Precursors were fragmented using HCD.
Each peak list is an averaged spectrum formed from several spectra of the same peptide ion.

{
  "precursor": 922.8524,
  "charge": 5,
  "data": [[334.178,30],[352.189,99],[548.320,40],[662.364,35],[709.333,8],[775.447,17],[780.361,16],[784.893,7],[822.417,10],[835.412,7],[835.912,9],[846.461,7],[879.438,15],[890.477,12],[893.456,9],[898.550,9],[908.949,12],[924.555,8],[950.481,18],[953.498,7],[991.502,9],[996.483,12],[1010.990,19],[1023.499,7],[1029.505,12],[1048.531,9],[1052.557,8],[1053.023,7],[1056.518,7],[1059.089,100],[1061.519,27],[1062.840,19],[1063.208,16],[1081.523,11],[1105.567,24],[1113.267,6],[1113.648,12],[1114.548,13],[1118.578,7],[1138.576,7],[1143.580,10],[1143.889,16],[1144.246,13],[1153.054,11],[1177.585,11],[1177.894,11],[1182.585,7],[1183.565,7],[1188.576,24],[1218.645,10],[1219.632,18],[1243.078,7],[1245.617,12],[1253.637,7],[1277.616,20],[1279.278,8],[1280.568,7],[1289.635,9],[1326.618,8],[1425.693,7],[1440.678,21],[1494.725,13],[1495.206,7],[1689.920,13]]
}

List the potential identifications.
MKAQYSIAGMTSGVVVGTDHAAEAITGFFTKYGDGGTDINPLYR (0.99)

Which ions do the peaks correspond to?
y4 548.320; y5 662.364; y6 775.447; y7 890.477; y9 1048.531; y10 1105.567; y12 1277.616; y13 1440.678; y14^2+ 784.893; y15^2+ 835.412; y16^2+ 908.949; y18^2+ 1010.990; y19^2+ 1061.519; y23^2+ 1253.637; y28^3+ 996.483; y29^3+ 1029.505; y32^3+ 1114.548; y33^3+ 1143.580; b6 709.333; b7 822.417; b8 893.456; b9 950.481; b10 1081.523; b11 1182.585; b13 1326.618; b14 1425.693; b21^2+ 1053.023; b23^2+ 1153.054; b24^2+ 1188.576; b38^3+ 1279.278; y15^2+ iso1 835.912

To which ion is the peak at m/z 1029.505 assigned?
m/z 1029.505 = y29^3+; the last 29 residues (VGTDHAAEAITGFFTKYGDGGTDINPLYR), charge 3+.

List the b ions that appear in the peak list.
b6, b7, b8, b9, b10, b11, b13, b14, b21, b23, b24 and b38.

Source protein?
NH(3)-dependent NAD(+) synthetase (nadE, P18843), residues 143 to 186.